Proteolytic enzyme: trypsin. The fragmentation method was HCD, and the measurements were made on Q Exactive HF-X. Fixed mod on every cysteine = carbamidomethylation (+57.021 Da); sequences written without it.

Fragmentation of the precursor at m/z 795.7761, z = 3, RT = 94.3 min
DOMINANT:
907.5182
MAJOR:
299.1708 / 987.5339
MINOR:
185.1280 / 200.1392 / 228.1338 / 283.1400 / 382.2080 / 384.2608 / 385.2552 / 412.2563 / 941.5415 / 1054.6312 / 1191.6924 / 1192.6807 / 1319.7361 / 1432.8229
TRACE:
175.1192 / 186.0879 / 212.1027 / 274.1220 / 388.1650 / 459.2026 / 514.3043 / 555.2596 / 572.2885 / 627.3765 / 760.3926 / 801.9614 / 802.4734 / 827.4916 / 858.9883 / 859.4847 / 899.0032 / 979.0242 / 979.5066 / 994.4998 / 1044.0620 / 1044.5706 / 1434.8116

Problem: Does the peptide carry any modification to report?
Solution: Modifications to report: none.

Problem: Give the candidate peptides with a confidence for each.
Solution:
1. LANLCPNAVLQHLNSLIEPLR - 0.99

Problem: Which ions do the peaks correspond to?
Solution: 907.5182 (y16++), 299.1708 (b3), 987.5339 (y17++), 1191.6924 (y10), 385.2552 (y3), 1432.8229 (y12), 1319.7361 (y11), 1054.6312 (y9), 941.5415 (y8), 283.1400 (int. PNA), 185.1280 (b2), 412.2563 (b4), 200.1392 (int. NL-CO), 382.2080 (int. PNAV), 228.1338 (int. NL), 384.2608 (a4), 514.3043 (y4), 899.0032 (y16-NH3++), 979.0242 (y17-NH3++), 186.0879 (int. AN), 175.1192 (y1), 627.3765 (y5), 859.4847 (y15++ iso1), 388.1650 (int. NLC), 572.2885 (b5), 1044.5706 (y18++ iso1), 801.9614 (y14++), 827.4916 (y7), 274.1220 (int. LC), 212.1027 (int. PN), 459.2026 (int. ANLC), 555.2596 (b5-NH3), 1044.0620 (y18++), 858.9883 (y15++)

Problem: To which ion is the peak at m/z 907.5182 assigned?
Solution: m/z 907.5182 = y16++; the last 16 residues (PNAVLQHLNSLIEPLR), charge 2+.